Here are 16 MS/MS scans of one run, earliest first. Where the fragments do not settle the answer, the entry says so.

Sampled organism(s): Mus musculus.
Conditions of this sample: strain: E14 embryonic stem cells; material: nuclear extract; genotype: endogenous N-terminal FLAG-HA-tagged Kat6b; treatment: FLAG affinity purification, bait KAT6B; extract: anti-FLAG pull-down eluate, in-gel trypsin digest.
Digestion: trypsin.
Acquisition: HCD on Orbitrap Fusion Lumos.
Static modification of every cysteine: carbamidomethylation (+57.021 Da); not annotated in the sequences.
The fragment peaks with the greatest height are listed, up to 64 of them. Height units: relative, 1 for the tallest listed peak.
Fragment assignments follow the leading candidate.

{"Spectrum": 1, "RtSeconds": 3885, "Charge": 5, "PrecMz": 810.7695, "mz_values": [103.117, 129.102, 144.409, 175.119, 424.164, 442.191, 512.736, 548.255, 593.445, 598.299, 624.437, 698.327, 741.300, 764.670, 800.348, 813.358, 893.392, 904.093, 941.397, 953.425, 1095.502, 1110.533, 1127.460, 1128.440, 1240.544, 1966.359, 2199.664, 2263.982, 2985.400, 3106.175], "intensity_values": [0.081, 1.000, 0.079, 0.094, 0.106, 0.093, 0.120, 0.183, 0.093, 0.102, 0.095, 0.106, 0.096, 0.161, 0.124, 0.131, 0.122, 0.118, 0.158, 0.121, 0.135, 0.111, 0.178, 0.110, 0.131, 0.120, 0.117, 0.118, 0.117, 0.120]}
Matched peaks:
175.119  y1
442.191  internal PGSAE
512.736  b11 2+
548.255  b12 2+
698.327  y6
813.358  y7
941.397  y8
1095.502  b12
1127.460  y10
1240.544  y11
Sequence: GAKPNDPGSAEAVEGSKPEEVGSEQGDSVLDAQDGDDHVR via the M+1 peak 60%

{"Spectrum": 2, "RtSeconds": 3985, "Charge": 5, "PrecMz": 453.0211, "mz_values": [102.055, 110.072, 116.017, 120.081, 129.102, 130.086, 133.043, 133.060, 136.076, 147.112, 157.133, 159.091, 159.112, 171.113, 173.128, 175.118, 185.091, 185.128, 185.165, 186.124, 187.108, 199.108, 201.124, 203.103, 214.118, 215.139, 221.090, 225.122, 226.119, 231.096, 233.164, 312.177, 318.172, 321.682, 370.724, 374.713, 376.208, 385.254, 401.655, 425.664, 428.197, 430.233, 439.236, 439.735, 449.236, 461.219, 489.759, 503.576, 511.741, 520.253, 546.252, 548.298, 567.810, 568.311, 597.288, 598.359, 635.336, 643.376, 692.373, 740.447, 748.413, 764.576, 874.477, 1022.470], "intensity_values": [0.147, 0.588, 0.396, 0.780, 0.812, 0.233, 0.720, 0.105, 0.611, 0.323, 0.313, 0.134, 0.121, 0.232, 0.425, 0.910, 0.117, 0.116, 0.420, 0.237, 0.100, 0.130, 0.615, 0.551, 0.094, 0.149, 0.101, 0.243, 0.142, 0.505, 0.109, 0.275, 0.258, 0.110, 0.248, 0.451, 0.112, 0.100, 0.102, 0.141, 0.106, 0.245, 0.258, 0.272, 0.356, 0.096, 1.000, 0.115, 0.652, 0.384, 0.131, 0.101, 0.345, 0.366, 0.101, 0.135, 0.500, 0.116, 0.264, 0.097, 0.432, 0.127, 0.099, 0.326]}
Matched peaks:
102.055  imm. E
110.072  imm. H
133.043  imm. C(cam)
171.113  a2
175.118  y1
199.108  b2
225.122  y3 2+
312.177  y2
318.172  y5 2+
374.713  y6 2+
430.233  y7-H2O 2+
439.236  y7 2+
439.735  y7 2+ M+1
449.236  y3
489.759  y8 2+
511.741  b9 2+
548.298  y4
635.336  y5
748.413  y6
1022.470  b9
Sequence: TPLTHLDEDCVTELSVHHR via the M+2 peak 99%
Backbone bonds with an ion: 10 of 18
Organism: Mus musculus

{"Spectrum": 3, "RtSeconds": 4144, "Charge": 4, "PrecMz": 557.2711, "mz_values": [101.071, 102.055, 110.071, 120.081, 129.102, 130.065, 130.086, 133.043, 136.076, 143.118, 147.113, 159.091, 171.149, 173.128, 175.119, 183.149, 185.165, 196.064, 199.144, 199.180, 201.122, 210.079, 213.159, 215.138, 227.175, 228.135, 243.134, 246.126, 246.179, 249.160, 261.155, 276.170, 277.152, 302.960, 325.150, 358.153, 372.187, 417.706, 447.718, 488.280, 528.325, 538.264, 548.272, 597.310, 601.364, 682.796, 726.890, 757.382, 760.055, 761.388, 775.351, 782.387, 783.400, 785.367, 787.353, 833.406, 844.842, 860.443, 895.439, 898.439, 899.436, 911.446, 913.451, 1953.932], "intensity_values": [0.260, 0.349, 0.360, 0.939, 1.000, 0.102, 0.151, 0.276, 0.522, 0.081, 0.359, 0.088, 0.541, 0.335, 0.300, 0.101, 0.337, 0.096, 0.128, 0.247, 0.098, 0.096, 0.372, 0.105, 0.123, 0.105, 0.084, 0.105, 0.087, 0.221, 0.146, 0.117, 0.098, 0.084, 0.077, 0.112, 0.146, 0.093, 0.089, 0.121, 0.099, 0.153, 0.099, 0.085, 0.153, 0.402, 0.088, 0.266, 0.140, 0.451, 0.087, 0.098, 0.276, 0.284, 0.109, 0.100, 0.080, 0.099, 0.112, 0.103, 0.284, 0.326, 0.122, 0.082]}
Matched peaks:
101.071  imm. Q
102.055  imm. E
120.081  imm. F
129.102  y1-H2O
130.086  y1-NH3
133.043  imm. C(cam)
147.113  y1
159.091  imm. W
261.155  y2
276.170  b2
372.187  y3-NH3
488.280  y4
538.264  b9 2+
601.364  y5
682.796  b11 2+
757.382  b7-NH3
761.388  y6
Sequence: FKKPEGSWDCEVCLVQNK via the M+2 peak 90%
Backbone bonds with an ion: 8 of 17
Organism: Mus musculus

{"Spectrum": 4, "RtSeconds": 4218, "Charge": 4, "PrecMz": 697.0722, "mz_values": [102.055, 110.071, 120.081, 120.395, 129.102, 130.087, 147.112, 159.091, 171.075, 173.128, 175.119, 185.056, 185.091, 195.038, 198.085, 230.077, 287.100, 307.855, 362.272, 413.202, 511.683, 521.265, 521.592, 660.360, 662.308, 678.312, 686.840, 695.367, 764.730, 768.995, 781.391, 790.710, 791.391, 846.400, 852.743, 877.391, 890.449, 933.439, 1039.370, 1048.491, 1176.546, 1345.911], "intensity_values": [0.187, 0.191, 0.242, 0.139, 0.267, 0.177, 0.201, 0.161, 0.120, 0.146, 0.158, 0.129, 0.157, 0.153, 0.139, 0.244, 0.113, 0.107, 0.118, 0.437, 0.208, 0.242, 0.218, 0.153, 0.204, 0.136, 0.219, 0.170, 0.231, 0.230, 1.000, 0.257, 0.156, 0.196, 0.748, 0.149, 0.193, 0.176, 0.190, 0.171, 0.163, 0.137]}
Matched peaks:
102.055  imm. E
110.071  imm. H
120.081  imm. F
129.102  y1-H2O
130.087  y1-NH3
147.112  y1
230.077  b2
287.100  b3
413.202  internal PSLD
511.683  b9-NH3 2+
521.265  y14 3+
660.360  y5
781.391  y14 2+
890.449  y7
1039.370  b9
1176.546  y21-NH3 2+
Sequence: DNGEFSHHDLAPSLDTGTTEEDRLK via the M+1 peak 90%
Backbone bonds with an ion: 7 of 24
Organism: Mus musculus

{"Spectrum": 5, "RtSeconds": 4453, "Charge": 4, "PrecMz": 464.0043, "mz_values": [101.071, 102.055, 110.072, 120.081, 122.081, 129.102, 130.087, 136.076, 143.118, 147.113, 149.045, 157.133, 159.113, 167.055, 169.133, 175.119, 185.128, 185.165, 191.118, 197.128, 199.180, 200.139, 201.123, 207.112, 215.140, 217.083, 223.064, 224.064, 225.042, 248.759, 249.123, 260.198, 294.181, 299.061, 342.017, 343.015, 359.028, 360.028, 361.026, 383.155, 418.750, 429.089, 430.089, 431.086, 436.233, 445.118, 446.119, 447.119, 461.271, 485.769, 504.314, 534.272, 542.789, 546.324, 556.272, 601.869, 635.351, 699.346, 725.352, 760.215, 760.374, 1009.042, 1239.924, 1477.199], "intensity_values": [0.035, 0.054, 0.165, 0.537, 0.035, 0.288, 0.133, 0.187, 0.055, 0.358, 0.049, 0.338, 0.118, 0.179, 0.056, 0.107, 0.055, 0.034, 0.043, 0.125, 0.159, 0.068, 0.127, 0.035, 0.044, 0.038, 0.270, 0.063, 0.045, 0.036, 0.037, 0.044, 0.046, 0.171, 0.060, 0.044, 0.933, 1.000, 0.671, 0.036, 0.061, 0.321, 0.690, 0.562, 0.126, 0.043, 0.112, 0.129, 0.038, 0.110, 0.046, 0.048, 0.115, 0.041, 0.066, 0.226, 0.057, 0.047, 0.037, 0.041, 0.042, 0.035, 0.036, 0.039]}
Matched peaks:
110.072  imm. H
120.081  imm. F
129.102  y1-H2O
130.087  y1-NH3
147.113  y1
169.133  a2
197.128  b2
260.198  y2
294.181  b3
436.233  y8 2+
485.769  y9 2+
534.272  y10-NH3 2+
542.789  y10 2+
Sequence: VPPFVDLNVSSHDGKLK via the M+1 peak 90%
Backbone bonds with an ion: 7 of 16
Organism: Mus musculus

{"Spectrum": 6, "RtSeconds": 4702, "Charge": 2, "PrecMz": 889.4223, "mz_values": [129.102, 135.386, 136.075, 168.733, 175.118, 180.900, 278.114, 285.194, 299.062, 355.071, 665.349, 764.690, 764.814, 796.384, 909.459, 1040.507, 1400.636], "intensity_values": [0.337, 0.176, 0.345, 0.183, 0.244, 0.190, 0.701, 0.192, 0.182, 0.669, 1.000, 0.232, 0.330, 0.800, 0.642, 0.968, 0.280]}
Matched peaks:
136.075  imm. Y
175.118  y1
278.114  b2
665.349  y5
796.384  y6
909.459  y7
1040.507  y8
1400.636  y11
Sequence: YNVSCIMIMPQHQR via the M+1 peak 99%
Backbone bonds with an ion: 7 of 13
Organism: Mus musculus

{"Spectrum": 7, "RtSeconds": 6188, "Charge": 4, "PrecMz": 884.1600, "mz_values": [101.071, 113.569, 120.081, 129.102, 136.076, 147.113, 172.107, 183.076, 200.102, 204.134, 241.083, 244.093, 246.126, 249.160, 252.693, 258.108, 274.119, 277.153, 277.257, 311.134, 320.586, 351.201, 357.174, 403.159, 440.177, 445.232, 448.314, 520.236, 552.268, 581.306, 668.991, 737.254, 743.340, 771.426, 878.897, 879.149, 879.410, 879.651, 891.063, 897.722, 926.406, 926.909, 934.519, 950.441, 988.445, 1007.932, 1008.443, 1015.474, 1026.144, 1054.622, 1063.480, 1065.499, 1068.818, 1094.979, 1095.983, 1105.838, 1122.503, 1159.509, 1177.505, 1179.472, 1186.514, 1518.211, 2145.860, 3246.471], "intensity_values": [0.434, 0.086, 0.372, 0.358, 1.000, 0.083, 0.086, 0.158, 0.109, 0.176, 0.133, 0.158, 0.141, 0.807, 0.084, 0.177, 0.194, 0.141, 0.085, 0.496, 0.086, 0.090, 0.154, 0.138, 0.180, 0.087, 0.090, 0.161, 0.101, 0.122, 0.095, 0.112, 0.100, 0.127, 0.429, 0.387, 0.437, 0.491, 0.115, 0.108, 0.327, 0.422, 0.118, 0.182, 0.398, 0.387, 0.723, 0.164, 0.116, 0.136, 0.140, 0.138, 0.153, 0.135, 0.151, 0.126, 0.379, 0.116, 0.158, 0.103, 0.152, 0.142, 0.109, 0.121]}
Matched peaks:
101.071  a1
120.081  imm. F
129.102  y1-H2O
136.076  imm. Y
147.113  y1
172.107  a2
183.076  b2-NH3
200.102  b2
204.134  y2
311.134  b3-NH3
351.201  y3
403.159  internal SWE
440.177  b4-NH3
552.268  b5-H2O
743.340  b12-NH3 2+
878.897  parent-H2O 4+
879.149  parent-NH3 4+
950.441  y17 2+
1094.979  y19 2+
1159.509  y20 2+
Sequence: QAQELSWEKIECESGVEDCGRYPSVIEFGK via the M+3 peak 55%

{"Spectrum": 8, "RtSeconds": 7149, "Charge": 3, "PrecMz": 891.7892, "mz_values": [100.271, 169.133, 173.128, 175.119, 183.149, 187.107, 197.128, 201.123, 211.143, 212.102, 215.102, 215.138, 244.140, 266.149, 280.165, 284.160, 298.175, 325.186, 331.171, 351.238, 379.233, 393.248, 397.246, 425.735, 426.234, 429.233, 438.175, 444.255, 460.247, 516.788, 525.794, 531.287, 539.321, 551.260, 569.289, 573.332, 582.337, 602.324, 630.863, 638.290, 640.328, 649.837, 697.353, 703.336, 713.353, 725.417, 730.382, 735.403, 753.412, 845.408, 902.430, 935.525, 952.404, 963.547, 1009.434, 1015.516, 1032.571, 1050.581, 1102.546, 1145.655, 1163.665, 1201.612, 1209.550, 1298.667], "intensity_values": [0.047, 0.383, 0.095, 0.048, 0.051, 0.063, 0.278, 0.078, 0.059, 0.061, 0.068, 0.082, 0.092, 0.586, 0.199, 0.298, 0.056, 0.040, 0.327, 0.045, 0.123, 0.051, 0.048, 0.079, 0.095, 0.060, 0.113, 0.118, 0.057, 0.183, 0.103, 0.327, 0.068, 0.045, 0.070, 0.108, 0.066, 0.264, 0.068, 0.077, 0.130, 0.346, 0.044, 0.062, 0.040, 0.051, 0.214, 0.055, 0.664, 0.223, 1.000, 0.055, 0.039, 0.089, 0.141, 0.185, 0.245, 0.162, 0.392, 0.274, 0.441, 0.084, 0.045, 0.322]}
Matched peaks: none
Sequence: none found

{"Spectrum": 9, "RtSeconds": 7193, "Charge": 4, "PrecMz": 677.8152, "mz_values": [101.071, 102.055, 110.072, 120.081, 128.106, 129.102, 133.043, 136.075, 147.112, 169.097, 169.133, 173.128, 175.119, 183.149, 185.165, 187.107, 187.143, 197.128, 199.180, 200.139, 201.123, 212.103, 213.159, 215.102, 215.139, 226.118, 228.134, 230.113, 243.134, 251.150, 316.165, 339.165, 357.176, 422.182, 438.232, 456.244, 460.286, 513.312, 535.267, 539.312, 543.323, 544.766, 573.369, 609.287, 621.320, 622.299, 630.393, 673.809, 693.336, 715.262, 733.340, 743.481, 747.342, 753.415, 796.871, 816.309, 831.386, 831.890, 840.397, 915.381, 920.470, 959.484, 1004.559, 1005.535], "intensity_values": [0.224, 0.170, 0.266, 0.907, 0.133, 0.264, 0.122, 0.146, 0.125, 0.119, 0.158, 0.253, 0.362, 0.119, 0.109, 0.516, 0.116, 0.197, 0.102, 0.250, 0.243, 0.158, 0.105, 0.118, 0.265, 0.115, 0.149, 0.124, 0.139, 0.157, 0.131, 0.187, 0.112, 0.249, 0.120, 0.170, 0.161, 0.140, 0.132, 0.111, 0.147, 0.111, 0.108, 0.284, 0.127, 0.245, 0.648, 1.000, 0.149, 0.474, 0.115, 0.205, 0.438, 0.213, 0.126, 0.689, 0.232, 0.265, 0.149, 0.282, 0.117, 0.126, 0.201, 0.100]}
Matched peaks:
102.055  imm. E
110.072  imm. H
120.081  imm. F
133.043  imm. C(cam)
136.075  imm. Y
169.097  internal VS-H2O
173.128  internal SL-CO
175.119  y1
185.165  internal LV-CO
187.107  internal VS
201.123  internal SL
213.159  internal LV
215.139  internal IE-CO
230.113  b5 3+
243.134  internal IE
251.150  b2
544.766  b9 2+
609.287  b10 2+
673.809  b11 2+
715.262  y5
747.342  b12 2+
796.871  b13 2+
816.309  y6
831.386  b14-H2O 2+
831.890  b14-H2O 2+ M+1
840.397  b14 2+
915.381  y7
959.484  b8
Sequence: HLWNHSAIEEEFVSLVTGCCYR via the M+1 peak 99%
Backbone bonds with an ion: 13 of 21
Organism: Mus musculus

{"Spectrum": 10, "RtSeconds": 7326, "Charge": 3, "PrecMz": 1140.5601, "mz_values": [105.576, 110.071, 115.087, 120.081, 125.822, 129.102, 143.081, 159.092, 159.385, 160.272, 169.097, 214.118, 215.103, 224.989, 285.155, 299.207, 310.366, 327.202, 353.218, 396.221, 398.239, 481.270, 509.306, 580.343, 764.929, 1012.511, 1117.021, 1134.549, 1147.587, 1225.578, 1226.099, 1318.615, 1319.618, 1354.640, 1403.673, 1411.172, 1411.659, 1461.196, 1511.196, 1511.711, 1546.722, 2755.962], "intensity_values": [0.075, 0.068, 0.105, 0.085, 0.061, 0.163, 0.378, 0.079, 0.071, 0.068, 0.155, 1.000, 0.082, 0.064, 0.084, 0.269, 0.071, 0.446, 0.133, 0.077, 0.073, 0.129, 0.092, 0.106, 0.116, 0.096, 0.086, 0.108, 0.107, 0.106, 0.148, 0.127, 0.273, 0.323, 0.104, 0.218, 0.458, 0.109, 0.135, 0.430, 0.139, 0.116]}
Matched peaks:
115.087  a2
129.102  y1-H2O
143.081  b2
159.092  imm. W
214.118  b3
285.155  internal VNA
299.207  a4
327.202  b4
398.239  b5
481.270  y8 2+
580.343  b7-H2O
1134.549  parent-H2O 3+
1147.587  y10
1354.640  y23 2+
1411.659  y24 2+
1461.196  y25 2+
1511.711  y26 2+
Sequence: AAALATVNAWAEQ(+0.98)TGMKEWLEGEDLSEELKK 45%; or AAALATVN(+0.98)AWAEQTGMKEWLEGEDLSEELKK 20%
The peaks do not settle the modification site.

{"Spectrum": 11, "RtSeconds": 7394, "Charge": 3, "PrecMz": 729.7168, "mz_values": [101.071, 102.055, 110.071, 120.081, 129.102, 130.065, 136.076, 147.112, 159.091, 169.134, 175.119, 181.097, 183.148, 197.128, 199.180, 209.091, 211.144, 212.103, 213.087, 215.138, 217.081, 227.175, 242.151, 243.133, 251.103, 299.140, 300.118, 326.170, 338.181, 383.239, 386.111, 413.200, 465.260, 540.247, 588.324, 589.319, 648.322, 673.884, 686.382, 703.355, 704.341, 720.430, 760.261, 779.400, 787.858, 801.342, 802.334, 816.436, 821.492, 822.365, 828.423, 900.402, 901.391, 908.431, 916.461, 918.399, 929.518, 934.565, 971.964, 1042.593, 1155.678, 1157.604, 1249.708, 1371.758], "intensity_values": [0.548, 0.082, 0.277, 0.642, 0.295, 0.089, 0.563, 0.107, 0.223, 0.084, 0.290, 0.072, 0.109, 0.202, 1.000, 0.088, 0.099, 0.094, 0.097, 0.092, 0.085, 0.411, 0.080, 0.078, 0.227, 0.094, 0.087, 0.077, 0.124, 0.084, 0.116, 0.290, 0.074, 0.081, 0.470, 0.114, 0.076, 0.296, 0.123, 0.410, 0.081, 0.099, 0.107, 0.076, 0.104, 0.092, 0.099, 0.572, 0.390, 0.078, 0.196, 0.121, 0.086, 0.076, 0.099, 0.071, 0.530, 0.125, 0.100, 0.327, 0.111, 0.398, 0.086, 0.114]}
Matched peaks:
101.071  imm. Q
102.055  imm. E
110.071  imm. H
136.076  imm. Y
159.091  imm. W
175.119  y1
199.180  a2
215.138  internal EL-CO
217.081  internal SE
227.175  b2
242.151  internal LQ
243.133  internal EL
338.181  y2
465.260  y7 2+
588.324  y4
686.382  y11 2+
703.355  y5
816.436  y6
916.461  y14 2+
929.518  y7
1042.593  y8
1155.678  y9
1371.758  y11
Sequence: LLQNCWSELLILDHIYR via the M+1 peak 95%
Backbone bonds with an ion: 11 of 16
Organism: Mus musculus

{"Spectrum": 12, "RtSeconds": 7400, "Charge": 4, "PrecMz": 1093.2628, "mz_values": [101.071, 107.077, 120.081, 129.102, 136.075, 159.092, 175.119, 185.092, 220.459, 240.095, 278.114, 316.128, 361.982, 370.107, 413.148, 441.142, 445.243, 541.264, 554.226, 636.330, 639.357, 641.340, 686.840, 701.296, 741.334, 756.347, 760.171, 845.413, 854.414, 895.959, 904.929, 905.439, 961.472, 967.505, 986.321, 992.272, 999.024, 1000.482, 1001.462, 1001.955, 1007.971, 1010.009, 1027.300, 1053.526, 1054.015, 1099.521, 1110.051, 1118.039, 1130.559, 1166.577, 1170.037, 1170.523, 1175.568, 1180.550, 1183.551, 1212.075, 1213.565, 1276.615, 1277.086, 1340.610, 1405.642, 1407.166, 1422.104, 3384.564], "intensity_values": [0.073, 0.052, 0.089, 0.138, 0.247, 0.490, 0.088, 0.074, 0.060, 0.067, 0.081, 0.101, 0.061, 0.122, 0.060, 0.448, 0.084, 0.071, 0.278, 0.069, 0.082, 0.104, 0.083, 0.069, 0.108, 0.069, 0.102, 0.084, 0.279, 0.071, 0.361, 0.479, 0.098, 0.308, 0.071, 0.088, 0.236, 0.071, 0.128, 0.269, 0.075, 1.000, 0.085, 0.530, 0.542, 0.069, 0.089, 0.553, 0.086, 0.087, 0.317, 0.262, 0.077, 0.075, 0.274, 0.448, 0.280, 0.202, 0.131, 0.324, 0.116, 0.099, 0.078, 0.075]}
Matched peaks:
101.071  imm. Q
136.075  imm. Y
159.092  imm. W
175.119  y1
185.092  internal SP
278.114  internal YN
316.128  internal WE
541.264  b5
636.330  b6-H2O
641.340  y10 2+
854.414  b8
904.929  y15 2+
961.472  y16 2+
967.505  b9
1010.009  y17 2+
1053.526  y18 2+
1118.039  y19 2+
1130.559  b10
1183.551  y20 2+
1212.075  y21 2+
1340.610  y23 2+
3384.564  b30
Sequence: IPQDSIAEIYNQWEEQGMESPLPAEDDNAIREHLCIR via the M+3 peak 85%
Backbone bonds with an ion: 15 of 36
Organism: Mus musculus

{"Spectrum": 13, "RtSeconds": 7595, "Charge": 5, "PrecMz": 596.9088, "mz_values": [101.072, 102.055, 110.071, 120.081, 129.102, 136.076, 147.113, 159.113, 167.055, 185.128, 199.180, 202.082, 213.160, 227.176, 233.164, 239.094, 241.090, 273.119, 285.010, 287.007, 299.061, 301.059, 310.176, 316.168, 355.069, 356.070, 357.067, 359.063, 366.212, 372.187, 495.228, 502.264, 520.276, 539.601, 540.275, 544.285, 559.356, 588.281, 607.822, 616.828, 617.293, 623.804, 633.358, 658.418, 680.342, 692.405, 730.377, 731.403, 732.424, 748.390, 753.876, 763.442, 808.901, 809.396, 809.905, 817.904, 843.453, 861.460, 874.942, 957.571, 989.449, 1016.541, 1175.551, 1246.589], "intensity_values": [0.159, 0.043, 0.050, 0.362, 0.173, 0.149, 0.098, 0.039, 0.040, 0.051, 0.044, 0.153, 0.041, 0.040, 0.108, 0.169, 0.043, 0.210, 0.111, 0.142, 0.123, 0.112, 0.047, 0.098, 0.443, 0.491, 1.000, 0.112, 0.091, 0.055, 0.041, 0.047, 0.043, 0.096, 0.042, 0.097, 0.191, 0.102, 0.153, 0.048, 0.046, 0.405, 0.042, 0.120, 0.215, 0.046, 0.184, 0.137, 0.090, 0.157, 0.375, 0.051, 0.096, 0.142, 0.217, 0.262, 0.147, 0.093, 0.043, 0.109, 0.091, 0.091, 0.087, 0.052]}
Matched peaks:
101.072  imm. Q
102.055  a1
110.071  imm. H
120.081  imm. F
129.102  y1-H2O
136.076  imm. Y
147.113  y1
310.176  y2
495.228  y7 2+
502.264  b4-H2O
520.276  b4
544.285  y4
588.281  y9 2+
617.293  b5-H2O
623.804  y10 2+
680.342  y11 2+
730.377  b6-H2O
748.390  b6
753.876  y12 2+
808.901  y13-H2O 2+
809.396  y13-NH3 2+
809.905  y13-NH3 2+ M+1
817.904  y13 2+
843.453  b7-H2O
861.460  b7
989.449  y7
1175.551  y9
1246.589  y10
Sequence: EVKYDLLVSN(+0.98)AIQFLASVCERPHYK 45%; or EVKYDLLVSNAIQFLASVCERPHYK via the M+1 peak 25%; or EVKYDLLVSNAIQ(+0.98)FLASVCERPHYK 20%
The extra dalton could be deamidation or an isotope peak.
Organism: Mus musculus

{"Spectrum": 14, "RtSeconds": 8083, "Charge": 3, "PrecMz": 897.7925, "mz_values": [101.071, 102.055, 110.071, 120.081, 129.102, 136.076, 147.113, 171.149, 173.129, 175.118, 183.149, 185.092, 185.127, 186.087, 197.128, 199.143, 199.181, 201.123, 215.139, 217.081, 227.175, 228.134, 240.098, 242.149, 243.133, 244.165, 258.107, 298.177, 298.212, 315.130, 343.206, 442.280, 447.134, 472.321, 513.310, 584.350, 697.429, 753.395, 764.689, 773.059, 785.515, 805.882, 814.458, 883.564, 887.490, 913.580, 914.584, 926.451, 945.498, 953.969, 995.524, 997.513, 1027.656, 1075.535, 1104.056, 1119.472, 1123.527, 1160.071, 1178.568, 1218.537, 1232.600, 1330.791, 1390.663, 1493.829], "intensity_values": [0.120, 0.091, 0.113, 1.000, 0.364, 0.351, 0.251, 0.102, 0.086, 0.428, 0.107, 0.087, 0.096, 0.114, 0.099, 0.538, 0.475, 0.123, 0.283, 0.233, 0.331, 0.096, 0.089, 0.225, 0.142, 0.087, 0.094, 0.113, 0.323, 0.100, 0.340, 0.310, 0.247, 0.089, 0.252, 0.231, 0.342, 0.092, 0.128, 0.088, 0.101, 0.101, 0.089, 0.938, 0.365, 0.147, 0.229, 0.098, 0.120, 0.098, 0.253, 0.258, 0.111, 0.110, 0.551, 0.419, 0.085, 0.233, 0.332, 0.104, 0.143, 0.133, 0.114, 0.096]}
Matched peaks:
101.071  imm. Q
102.055  imm. E
120.081  imm. F
175.118  y1
199.181  a2
227.175  b2
242.149  internal AAV
298.212  internal ILA
315.130  internal EQG
887.490  y16 2+
995.524  y18 2+
1075.535  y19 2+
1104.056  y20 2+
1232.600  y22 2+
Sequence: LLEQGCTDFTTDLETILAAVPARR via the M+1 peak 85%; or LLEQ(+0.98)GCTDFTTDLETILAAVPARR 5%
The extra dalton could be deamidation or an isotope peak.
Backbone bonds with an ion: 6 of 23
Organism: Mus musculus

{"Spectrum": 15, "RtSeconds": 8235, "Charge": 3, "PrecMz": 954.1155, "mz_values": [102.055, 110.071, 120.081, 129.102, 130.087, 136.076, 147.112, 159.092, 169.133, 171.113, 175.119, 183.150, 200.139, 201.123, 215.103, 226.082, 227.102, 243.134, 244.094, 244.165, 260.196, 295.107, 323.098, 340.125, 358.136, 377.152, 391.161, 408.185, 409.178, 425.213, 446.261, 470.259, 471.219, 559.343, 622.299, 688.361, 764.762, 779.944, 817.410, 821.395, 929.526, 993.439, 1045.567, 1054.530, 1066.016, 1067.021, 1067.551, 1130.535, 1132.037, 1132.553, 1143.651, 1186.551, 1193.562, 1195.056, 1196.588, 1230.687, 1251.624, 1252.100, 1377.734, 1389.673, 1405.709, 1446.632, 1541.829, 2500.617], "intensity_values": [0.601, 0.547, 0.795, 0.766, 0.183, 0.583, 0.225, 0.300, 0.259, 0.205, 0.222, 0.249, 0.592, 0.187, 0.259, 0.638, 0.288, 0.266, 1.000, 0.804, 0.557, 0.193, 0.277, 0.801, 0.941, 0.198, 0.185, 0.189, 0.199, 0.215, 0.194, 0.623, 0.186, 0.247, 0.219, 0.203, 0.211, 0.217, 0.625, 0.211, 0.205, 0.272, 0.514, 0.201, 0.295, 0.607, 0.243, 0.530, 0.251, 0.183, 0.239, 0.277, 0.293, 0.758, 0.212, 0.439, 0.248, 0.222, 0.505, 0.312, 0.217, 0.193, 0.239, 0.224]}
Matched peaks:
102.055  a1
120.081  imm. F
129.102  y1-H2O
130.087  y1-NH3
136.076  imm. Y
147.112  y1
171.113  internal GL
215.103  internal VD
226.082  b2-H2O
243.134  internal IE
244.094  b2
260.196  y2
340.125  b3-H2O
358.136  b3
446.261  y4
471.219  b4
559.343  y5
1066.016  y18 2+
1130.535  y19 2+
1143.651  y10
1186.551  y20-NH3 2+
1195.056  y20 2+
1230.687  y11
1251.624  y21 2+
Sequence: ENNIEECGLEMYFSVDKEILGEIK via the M+1 peak 90%
Backbone bonds with an ion: 11 of 23
Organism: Mus musculus

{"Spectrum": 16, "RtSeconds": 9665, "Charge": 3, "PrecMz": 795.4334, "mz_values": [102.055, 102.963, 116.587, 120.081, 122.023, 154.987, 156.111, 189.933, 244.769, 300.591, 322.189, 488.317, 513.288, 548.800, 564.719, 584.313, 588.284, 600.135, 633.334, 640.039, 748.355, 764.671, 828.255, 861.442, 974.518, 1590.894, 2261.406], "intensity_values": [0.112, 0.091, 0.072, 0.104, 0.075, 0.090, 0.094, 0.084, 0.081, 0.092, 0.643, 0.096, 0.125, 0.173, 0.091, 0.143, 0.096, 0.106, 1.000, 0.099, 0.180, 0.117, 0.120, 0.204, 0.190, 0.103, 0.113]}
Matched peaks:
102.055  imm. E
120.081  imm. F
322.189  y2
633.334  y5
748.355  y6
861.442  y7
974.518  y8
Sequence: QLGLDTLGNIAAELLLDPVDFR via the M+1 peak 60%